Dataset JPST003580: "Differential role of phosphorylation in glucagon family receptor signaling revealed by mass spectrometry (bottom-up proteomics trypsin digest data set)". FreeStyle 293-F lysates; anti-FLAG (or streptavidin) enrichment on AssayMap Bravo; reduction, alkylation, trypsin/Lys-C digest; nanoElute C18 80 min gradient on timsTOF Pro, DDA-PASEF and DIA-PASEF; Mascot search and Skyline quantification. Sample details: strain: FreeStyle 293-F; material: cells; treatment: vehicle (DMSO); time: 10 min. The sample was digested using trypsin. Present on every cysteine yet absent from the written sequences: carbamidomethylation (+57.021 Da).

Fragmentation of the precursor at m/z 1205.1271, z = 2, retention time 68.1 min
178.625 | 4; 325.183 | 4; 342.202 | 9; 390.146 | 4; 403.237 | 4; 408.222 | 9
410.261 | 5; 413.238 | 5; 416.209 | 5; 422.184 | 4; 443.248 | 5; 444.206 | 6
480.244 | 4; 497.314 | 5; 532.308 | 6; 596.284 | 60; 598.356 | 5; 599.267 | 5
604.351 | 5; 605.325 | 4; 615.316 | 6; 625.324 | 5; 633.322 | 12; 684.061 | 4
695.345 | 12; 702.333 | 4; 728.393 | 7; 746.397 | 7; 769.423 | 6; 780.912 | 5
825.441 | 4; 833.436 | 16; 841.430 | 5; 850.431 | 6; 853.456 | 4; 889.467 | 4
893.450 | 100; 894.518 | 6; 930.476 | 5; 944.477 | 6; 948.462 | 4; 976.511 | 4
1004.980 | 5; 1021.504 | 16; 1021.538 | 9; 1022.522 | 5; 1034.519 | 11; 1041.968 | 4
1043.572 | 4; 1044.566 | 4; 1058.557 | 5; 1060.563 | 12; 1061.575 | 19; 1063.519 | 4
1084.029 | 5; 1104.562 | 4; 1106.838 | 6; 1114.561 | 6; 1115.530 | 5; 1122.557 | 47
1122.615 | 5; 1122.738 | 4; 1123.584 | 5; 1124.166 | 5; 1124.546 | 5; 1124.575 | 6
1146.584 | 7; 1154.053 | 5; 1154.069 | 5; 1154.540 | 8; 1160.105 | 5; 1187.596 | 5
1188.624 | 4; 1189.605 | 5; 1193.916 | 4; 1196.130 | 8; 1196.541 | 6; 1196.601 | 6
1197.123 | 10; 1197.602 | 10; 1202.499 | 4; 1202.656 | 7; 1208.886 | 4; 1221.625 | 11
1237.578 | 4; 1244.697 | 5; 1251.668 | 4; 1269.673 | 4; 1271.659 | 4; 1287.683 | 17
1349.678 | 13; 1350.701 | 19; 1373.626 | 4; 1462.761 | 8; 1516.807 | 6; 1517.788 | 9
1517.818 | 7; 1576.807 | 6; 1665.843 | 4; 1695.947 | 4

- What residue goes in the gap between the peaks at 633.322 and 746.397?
  A residue mass of 113.084, that of leucine or isoleucine (L/I), matches the observed gap of 113.075.

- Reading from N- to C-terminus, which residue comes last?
  K = lysine.

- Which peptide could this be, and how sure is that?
  LLDFGSLSNLQVTQPTVGMNFK
Match confidence: 99%
Other candidates: none

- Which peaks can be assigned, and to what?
  408.222  y3 +NFK
596.284  y5 +GM
695.345  y6 +V
893.450  y8 +PT
1021.504  y9 +Q
1122.557  y10 +T
1221.625  y11 +V
1349.678  y12 +Q
1462.761  y13 +L
1576.807  y14 +N
1034.519  y19++
342.202  b3 +LLD
633.322  b6 +FGS
746.397  b7 +L
833.436  b8 +S
1060.563  b10 +NL
1188.624  b11 +Q
1287.683  b12 +V
1516.807  b14 +TQ
1104.562  y10-H2O
615.316  b6-H2O
728.393  b7-H2O
1269.673  b12-H2O
605.325  a6
1196.130  p-H2O++
1196.601  p-NH3++
1517.818  b14 13C

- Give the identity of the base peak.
  The ion at m/z 893.450 is y8, corresponding to the last 8 residues (PTVGMNFK), charge 1+.

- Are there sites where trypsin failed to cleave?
  No missed cleavages.

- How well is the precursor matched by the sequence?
  Since the calculated m/z is 1205.1278, the error works out to -0.6 ppm.